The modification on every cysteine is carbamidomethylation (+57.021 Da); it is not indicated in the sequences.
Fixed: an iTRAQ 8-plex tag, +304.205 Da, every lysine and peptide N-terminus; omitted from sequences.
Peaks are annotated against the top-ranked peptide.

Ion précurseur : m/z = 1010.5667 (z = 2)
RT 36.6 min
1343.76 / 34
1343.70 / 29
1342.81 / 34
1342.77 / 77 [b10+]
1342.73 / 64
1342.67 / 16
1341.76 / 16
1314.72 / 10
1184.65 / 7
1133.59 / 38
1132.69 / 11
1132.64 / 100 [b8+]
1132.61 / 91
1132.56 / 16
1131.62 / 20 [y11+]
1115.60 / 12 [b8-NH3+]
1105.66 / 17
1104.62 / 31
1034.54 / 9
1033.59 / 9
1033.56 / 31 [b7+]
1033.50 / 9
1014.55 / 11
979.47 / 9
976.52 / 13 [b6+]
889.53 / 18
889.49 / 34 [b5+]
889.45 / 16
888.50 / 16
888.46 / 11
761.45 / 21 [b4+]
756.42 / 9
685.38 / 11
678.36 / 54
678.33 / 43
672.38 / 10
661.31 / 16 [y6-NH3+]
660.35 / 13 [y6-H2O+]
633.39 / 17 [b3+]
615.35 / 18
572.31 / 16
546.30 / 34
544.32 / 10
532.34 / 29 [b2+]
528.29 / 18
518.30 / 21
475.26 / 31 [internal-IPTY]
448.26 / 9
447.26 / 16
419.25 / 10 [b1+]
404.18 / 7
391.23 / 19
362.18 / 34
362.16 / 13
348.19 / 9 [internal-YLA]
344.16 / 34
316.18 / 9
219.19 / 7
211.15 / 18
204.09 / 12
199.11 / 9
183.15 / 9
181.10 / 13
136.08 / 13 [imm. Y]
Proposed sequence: NLTQQSGVPIPTYLAN
Posterior probability: 0.99
Also possible: nothing close
PTMs: only the fixed ones
Intensity explained: 31%
Bonds covered: 9 of 15
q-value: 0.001
Source protein: FAM86 N-terminal domain-containing protein (Ahy_B06g081092, A0A444YK47)
Protein positions: 934-949
Protein's organism: Arachis hypogaea
Observed mass: 2019.119 Da
Order taken from the database: P9-I10, P11-N16

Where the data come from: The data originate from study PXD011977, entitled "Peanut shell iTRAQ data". Organism(s): Arachis hypogaea. Experimental condition: run type: fraction series; material: shell; extract: high-pH reversed-phase peptide fraction; itraq channels: mixed treatment conditions. Enzymatic digestion was performed using trypsin. Acquisition was done on TripleTOF 5600.